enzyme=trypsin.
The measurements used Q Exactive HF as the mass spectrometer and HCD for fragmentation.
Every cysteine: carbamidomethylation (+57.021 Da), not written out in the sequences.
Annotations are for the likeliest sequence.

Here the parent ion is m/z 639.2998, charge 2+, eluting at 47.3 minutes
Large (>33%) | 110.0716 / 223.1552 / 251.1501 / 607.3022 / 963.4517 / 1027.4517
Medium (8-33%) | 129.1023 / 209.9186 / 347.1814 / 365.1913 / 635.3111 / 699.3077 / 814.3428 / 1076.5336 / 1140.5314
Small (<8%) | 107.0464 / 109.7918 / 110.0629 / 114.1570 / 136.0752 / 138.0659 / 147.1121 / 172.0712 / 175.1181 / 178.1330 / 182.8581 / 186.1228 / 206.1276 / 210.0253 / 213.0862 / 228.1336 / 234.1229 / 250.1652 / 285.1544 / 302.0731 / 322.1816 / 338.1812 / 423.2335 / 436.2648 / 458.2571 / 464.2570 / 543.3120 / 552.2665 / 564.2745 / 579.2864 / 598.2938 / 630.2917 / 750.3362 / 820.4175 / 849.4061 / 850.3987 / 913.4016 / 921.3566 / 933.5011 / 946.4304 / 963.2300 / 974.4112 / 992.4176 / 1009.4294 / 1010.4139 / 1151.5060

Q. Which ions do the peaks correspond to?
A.
Imm-H 110.07
y1 175.12
a2 223.16
internal-LN 228.13
b2 251.15
y2 322.18
b3-18 347.18
b3 365.19
y3 423.23
a4 436.26
b4 464.26
b5 579.29
precursor-64^2+ 607.30
precursor-18^2+ 630.29
y5-64 635.31
y5 699.31
y6-64 750.34
y6 814.34
y7-64 849.41
y7 913.40
y8-64 963.45
y8-18 1009.43
y8-17 1010.41
y8 1027.45
y9-64 1076.53
y9 1140.53

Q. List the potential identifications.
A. HLNVDM(+15.99)ETFR
Conf.: 0.99
Probably co-isolated: TDKINYPGIEK [z=2] - y1 147.11, b4 458.26, y5 543.31, y7 820.42, y8 933.50